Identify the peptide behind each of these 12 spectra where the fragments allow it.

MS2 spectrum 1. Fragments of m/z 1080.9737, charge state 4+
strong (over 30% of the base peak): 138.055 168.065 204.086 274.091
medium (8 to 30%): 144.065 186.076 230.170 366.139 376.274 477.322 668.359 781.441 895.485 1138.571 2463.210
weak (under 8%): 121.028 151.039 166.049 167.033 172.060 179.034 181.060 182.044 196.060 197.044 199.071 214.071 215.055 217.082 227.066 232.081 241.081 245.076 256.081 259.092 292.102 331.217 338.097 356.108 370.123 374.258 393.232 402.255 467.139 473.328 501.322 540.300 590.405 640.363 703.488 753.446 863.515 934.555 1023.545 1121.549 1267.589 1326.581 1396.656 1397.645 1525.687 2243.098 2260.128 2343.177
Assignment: [TMT6plex]-TAVNC[Carbamidomethyl]SSDFDAC[Carbamidomethyl]LITK[TMT6plex] with an N-glycan of about 2061 Da, composition not settled, highly likely
Marked peaks:
| m/z | ion |
|---|---|
| 376.274 | y1 |
| 477.322 | y2 |
| 590.405 | y3 |
| 703.488 | y4 |
| 863.515 | y5 |
| 934.555 | y6 |
| 331.217 | b1 |
| 402.255 | b2 |
| 501.322 | b3 |
| 1326.581 | b10 |
| 374.258 | a2 |
| 473.328 | a3 |
| 138.055 | HexNAc fragment |
| 144.065 | HexNAc fragment |
| 168.065 | HexNAc-2H2O |
| 186.076 | HexNAc-H2O |
| 204.086 | HexNAc |
| 366.139 | HexHexNAc |
| 2260.128 | Y0 |
| 2463.210 | Y1 |
| 230.170 | cleaved tag |

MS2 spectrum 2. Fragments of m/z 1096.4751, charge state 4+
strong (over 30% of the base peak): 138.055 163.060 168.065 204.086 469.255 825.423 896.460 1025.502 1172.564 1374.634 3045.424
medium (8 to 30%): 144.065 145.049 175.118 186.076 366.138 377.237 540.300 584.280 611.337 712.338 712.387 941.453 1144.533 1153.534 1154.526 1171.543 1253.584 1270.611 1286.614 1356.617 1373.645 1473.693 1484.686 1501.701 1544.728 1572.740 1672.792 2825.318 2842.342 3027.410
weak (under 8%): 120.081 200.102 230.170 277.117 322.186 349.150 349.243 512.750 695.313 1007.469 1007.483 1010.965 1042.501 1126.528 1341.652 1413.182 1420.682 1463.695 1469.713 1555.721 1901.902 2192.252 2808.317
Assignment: [TMT6plex]-FYATN[Glycan:HexNAc2Hex7]DTEVAQSNFEALQDFFR, highly likely
Marked peaks:
| m/z | ion |
|---|---|
| 175.118 | y1 |
| 322.186 | y2 |
| 469.255 | y3 |
| 584.280 | y4 |
| 712.338 | y5 |
| 825.423 | y6 |
| 896.460 | y7 |
| 1025.502 | y8 |
| 1172.564 | y9 |
| 1286.614 | y10 |
| 1373.645 | y11 |
| 1501.701 | y12 |
| 1572.740 | y13 |
| 1901.902 | y16 |
| 377.237 | b1 |
| 540.300 | b2 |
| 611.337 | b3 |
| 712.387 | b4 |
| 941.453 | b6 |
| 1042.501 | b7 |
| 1171.543 | b8 |
| 1270.611 | b9 |
| 1341.652 | b10 |
| 1469.713 | b11 |
| 695.313 | y5-17 |
| 1007.483 | y8-18 |
| 1356.617 | y11-17 |
| 1484.686 | y12-17 |
| 1555.721 | y13-17 |
| 1153.534 | b8-18 |
| 1154.526 | b8-17 |
| 1253.584 | b9-17 |
| 349.243 | a1 |
| 138.055 | HexNAc fragment |
| 144.065 | HexNAc fragment |
| 168.065 | HexNAc-2H2O |
| 186.076 | HexNAc-H2O |
| 204.086 | HexNAc |
| 366.138 | HexHexNAc |
| 2842.342 | Y0 |
| 3045.424 | Y1 |
| 200.102 | int AQ |
| 277.117 | int FE |
| 349.150 | int SNF |
| 120.081 | immonium F |
| 230.170 | cleaved tag |

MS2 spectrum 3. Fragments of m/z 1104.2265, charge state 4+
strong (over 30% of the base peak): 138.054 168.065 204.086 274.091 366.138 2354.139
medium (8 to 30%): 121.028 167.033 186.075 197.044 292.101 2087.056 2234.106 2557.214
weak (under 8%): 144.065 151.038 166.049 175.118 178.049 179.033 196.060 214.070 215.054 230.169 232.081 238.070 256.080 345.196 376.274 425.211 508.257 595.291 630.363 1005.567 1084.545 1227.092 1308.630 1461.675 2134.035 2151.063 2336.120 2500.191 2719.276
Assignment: [TMT6plex]-DYSLTFGAIN[Glycan:HexNAc5Hex5Fuc1NeuAc1]QTWSYR, highly likely
Marked peaks:
| m/z | ion |
|---|---|
| 175.118 | y1 |
| 425.211 | y3 |
| 345.196 | b1 |
| 508.257 | b2 |
| 595.291 | b3 |
| 1084.545 | b8 |
| 138.054 | HexNAc fragment |
| 144.065 | HexNAc fragment |
| 168.065 | HexNAc-2H2O |
| 186.075 | HexNAc-H2O |
| 204.086 | HexNAc |
| 274.091 | NeuAc-H2O |
| 292.101 | NeuAc |
| 366.138 | HexHexNAc |
| 2151.063 | Y0 |
| 2354.139 | Y1 |
| 2500.191 | Y1+Fuc |
| 2557.214 | Y2 |
| 2719.276 | Y3 |
| 230.169 | cleaved tag |

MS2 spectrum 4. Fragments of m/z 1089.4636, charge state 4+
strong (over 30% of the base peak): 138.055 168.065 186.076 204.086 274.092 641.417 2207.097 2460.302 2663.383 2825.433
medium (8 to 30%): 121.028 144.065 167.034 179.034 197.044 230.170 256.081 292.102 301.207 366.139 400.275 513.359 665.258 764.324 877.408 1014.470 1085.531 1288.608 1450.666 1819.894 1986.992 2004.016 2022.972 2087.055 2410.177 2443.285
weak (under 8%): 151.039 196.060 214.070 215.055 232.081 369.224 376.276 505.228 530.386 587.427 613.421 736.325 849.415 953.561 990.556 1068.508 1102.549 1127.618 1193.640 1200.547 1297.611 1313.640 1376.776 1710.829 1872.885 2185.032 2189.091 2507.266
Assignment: [TMT6plex]-C[Carbamidomethyl]DC[Carbamidomethyl]VIHWINSNK[TMT6plex] plus an N-glycan near 2351 Da; its composition is open, highly likely
Marked peaks:
| m/z | ion |
|---|---|
| 376.276 | y1 |
| 990.556 | y6 |
| 1127.618 | y7 |
| 505.228 | b2 |
| 665.258 | b3 |
| 764.324 | b4 |
| 877.408 | b5 |
| 1014.470 | b6 |
| 1200.547 | b7 |
| 1313.640 | b8 |
| 849.415 | a5 |
| 138.055 | HexNAc fragment |
| 144.065 | HexNAc fragment |
| 168.065 | HexNAc-2H2O |
| 186.076 | HexNAc-H2O |
| 204.086 | HexNAc |
| 366.139 | HexHexNAc |
| 2004.016 | Y0 |
| 2207.097 | Y1 |
| 2410.177 | Y2 |
| 230.170 | cleaved tag |

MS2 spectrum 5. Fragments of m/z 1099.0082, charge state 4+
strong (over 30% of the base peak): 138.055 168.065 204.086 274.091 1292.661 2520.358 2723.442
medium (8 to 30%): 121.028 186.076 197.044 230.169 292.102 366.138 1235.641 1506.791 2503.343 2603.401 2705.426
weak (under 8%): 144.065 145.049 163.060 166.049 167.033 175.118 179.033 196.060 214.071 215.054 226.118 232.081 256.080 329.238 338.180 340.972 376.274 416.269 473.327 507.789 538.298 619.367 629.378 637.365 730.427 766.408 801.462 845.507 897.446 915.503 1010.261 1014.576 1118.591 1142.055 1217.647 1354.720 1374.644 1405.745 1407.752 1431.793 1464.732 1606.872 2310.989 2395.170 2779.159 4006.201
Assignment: [TMT6plex]-VSVNTAN[Glycan:HexNAc3Hex6NeuAc1]VTLGPQLMEVTVYR, highly likely
Marked peaks:
| m/z | ion |
|---|---|
| 175.118 | y1 |
| 338.180 | y2 |
| 538.298 | y4 |
| 637.365 | y5 |
| 766.408 | y6 |
| 897.446 | y7 |
| 1235.641 | y10 |
| 1292.661 | y11 |
| 1405.745 | y12 |
| 1506.791 | y13 |
| 329.238 | b1 |
| 416.269 | b2 |
| 629.378 | b4 |
| 730.427 | b5 |
| 801.462 | b6 |
| 915.503 | b7 |
| 1014.576 | b8 |
| 138.055 | HexNAc fragment |
| 144.065 | HexNAc fragment |
| 168.065 | HexNAc-2H2O |
| 186.076 | HexNAc-H2O |
| 204.086 | HexNAc |
| 274.091 | NeuAc-H2O |
| 292.102 | NeuAc |
| 366.138 | HexHexNAc |
| 2520.358 | Y0 |
| 2723.442 | Y1 |
| 226.118 | int PQ |
| 230.169 | cleaved tag |

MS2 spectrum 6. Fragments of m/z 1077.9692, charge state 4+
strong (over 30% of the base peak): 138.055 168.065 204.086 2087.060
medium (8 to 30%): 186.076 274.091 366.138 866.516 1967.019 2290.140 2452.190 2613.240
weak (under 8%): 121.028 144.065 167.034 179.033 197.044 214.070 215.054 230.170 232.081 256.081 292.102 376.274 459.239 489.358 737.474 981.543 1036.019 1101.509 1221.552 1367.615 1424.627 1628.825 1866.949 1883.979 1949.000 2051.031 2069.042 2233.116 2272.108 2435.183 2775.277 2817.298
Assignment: [TMT6plex]-NDRN[Glycan:HexNAc5Hex6Fuc1NeuAc1]SSDETFLK[TMT6plex], highly likely
Marked peaks:
| m/z | ion |
|---|---|
| 376.274 | y1 |
| 489.358 | y2 |
| 737.474 | y4 |
| 866.516 | y5 |
| 981.543 | y6 |
| 459.239 | b2 |
| 138.055 | HexNAc fragment |
| 144.065 | HexNAc fragment |
| 168.065 | HexNAc-2H2O |
| 186.076 | HexNAc-H2O |
| 204.086 | HexNAc |
| 274.091 | NeuAc-H2O |
| 292.102 | NeuAc |
| 366.138 | HexHexNAc |
| 1883.979 | Y0 |
| 2087.060 | Y1 |
| 2233.116 | Y1+Fuc |
| 2290.140 | Y2 |
| 2452.190 | Y3 |
| 230.170 | cleaved tag |

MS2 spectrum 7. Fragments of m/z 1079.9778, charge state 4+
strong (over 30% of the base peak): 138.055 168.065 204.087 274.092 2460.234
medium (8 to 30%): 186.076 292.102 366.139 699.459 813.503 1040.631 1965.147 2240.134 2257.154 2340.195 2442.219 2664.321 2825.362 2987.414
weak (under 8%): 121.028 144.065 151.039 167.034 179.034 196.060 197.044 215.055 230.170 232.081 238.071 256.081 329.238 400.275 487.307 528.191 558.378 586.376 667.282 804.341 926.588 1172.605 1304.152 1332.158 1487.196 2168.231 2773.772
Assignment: [TMT6plex]-VASVININPNTTHSTGSC[Carbamidomethyl]R, glycosylated (about 2060 Da of glycan, composition uncertain), highly likely
Marked peaks:
| m/z | ion |
|---|---|
| 667.282 | y6 |
| 804.341 | y7 |
| 329.238 | b1 |
| 400.275 | b2 |
| 487.307 | b3 |
| 586.376 | b4 |
| 699.459 | b5 |
| 813.503 | b6 |
| 926.588 | b7 |
| 1040.631 | b8 |
| 558.378 | a4 |
| 138.055 | HexNAc fragment |
| 144.065 | HexNAc fragment |
| 168.065 | HexNAc-2H2O |
| 186.076 | HexNAc-H2O |
| 204.087 | HexNAc |
| 274.092 | NeuAc-H2O |
| 292.102 | NeuAc |
| 366.139 | HexHexNAc |
| 528.191 | Hex2HexNAc |
| 1332.158 | Y2^2 |
| 2257.154 | Y0 |
| 2460.234 | Y1 |
| 2825.362 | Y3 |
| 2987.414 | Y4 |
| 230.170 | cleaved tag |

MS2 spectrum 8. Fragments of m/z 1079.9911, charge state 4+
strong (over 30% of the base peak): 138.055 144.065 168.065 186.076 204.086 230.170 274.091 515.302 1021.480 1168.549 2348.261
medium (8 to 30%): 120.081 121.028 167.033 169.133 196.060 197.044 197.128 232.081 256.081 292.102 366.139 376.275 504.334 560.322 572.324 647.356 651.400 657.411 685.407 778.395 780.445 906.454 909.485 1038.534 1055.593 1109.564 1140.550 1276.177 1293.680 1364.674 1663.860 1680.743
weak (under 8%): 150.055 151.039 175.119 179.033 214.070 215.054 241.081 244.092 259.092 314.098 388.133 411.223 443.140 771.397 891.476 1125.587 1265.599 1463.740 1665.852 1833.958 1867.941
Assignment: unassigned

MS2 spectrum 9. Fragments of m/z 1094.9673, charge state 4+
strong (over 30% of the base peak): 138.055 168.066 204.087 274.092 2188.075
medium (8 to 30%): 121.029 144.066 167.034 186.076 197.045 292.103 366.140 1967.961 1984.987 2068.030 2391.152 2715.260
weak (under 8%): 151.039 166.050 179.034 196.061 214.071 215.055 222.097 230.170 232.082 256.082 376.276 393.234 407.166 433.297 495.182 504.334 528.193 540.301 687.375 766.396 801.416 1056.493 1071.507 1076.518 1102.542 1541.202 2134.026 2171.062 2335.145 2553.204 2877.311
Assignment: [TMT6plex]-YFFNLSSMTC[Carbamidomethyl]EK[TMT6plex], glycosylated (about 2392 Da of glycan, composition uncertain), highly likely
Marked peaks:
| m/z | ion |
|---|---|
| 376.276 | y1 |
| 766.396 | y4 |
| 1071.507 | y7 |
| 393.234 | b1 |
| 540.301 | b2 |
| 687.375 | b3 |
| 801.416 | b4 |
| 138.055 | HexNAc fragment |
| 144.066 | HexNAc fragment |
| 168.066 | HexNAc-2H2O |
| 186.076 | HexNAc-H2O |
| 204.087 | HexNAc |
| 274.092 | NeuAc-H2O |
| 292.103 | NeuAc |
| 366.140 | HexHexNAc |
| 528.193 | Hex2HexNAc |
| 1984.987 | Y0 |
| 2188.075 | Y1 |
| 2391.152 | Y2 |
| 2553.204 | Y3 |
| 2715.260 | Y4 |
| 2877.311 | Y5 |
| 230.170 | cleaved tag |

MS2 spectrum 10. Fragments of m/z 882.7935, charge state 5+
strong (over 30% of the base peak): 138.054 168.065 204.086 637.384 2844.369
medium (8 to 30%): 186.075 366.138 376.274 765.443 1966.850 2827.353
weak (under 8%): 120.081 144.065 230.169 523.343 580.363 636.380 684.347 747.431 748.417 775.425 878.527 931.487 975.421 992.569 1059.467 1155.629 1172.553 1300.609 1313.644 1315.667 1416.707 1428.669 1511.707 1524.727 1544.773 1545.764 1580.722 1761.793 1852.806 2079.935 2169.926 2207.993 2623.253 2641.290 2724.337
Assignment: [TMT6plex]-NHTC[Carbamidomethyl]NLQQTC[Carbamidomethyl]YNLQGGFK[TMT6plex], glycosylated (about 1769 Da of glycan, composition uncertain), highly likely
Marked peaks:
| m/z | ion |
|---|---|
| 376.274 | y1 |
| 523.343 | y2 |
| 580.363 | y3 |
| 637.384 | y4 |
| 765.443 | y5 |
| 878.527 | y6 |
| 992.569 | y7 |
| 1155.629 | y8 |
| 1315.667 | y9 |
| 1416.707 | y10 |
| 1544.773 | y11 |
| 748.417 | y5-17 |
| 138.054 | HexNAc fragment |
| 144.065 | HexNAc fragment |
| 168.065 | HexNAc-2H2O |
| 186.075 | HexNAc-H2O |
| 204.086 | HexNAc |
| 366.138 | HexHexNAc |
| 2641.290 | Y0 |
| 2844.369 | Y1 |
| 120.081 | immonium F |
| 230.169 | cleaved tag |
| 1545.764 | y11 13C |

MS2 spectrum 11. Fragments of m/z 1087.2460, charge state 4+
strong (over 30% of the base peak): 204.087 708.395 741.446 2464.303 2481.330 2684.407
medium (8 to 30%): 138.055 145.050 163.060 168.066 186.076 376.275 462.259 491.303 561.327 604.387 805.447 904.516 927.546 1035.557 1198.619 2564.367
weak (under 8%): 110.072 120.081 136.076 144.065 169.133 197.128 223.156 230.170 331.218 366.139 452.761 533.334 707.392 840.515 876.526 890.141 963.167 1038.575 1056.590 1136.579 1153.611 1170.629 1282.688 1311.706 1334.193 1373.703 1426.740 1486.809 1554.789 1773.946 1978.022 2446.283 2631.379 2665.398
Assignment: [TMT6plex]-TMVFPVMYLN[Glycan:HexNAc2Hex9]ESVHIDK[TMT6plex], highly likely
Marked peaks:
| m/z | ion |
|---|---|
| 376.275 | y1 |
| 491.303 | y2 |
| 604.387 | y3 |
| 741.446 | y4 |
| 840.515 | y5 |
| 927.546 | y6 |
| 1056.590 | y7 |
| 1170.629 | y8 |
| 1773.946 | y13 |
| 331.218 | b1 |
| 462.259 | b2 |
| 561.327 | b3 |
| 708.395 | b4 |
| 805.447 | b5 |
| 904.516 | b6 |
| 1035.557 | b7 |
| 1198.619 | b8 |
| 1311.706 | b9 |
| 1554.789 | b11 |
| 1038.575 | y7-18 |
| 1153.611 | y8-17 |
| 533.334 | a3 |
| 876.526 | a6 |
| 138.055 | HexNAc fragment |
| 144.065 | HexNAc fragment |
| 168.066 | HexNAc-2H2O |
| 186.076 | HexNAc-H2O |
| 204.087 | HexNAc |
| 366.139 | HexHexNAc |
| 963.167 | Y2^3 |
| 2481.330 | Y0 |
| 2684.407 | Y1 |
| 169.133 | int PV-28 |
| 197.128 | int PV |
| 110.072 | immonium H |
| 120.081 | immonium F |
| 136.076 | immonium Y |
| 230.170 | cleaved tag |

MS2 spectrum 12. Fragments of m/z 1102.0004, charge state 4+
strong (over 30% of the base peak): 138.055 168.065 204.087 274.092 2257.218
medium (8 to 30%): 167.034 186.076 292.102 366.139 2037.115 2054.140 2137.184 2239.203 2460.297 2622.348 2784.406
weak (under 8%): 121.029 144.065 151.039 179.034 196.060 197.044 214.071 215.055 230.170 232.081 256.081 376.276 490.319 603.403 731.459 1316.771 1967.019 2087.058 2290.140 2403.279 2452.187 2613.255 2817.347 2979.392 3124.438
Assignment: [TMT6plex]-EAGN[Glycan:HexNAc4Hex5Fuc1NeuAc2]HTSGAGLVQINK[TMT6plex], highly likely
Marked peaks:
| m/z | ion |
|---|---|
| 376.276 | y1 |
| 490.319 | y2 |
| 603.403 | y3 |
| 731.459 | y4 |
| 1316.771 | y11 |
| 138.055 | HexNAc fragment |
| 144.065 | HexNAc fragment |
| 168.065 | HexNAc-2H2O |
| 186.076 | HexNAc-H2O |
| 204.087 | HexNAc |
| 274.092 | NeuAc-H2O |
| 292.102 | NeuAc |
| 366.139 | HexHexNAc |
| 2054.140 | Y0 |
| 2257.218 | Y1 |
| 2403.279 | Y1+Fuc |
| 2460.297 | Y2 |
| 2622.348 | Y3 |
| 2784.406 | Y4 |
| 230.170 | cleaved tag |

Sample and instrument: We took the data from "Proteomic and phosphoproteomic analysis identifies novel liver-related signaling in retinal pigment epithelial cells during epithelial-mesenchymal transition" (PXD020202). The sample was obtained from Homo sapiens. Enzyme: trypsin. Instrument for these spectra: Q Exactive. Peaks come from MaxQuant's processed lists, in which most multiply charged fragments are given as 1+.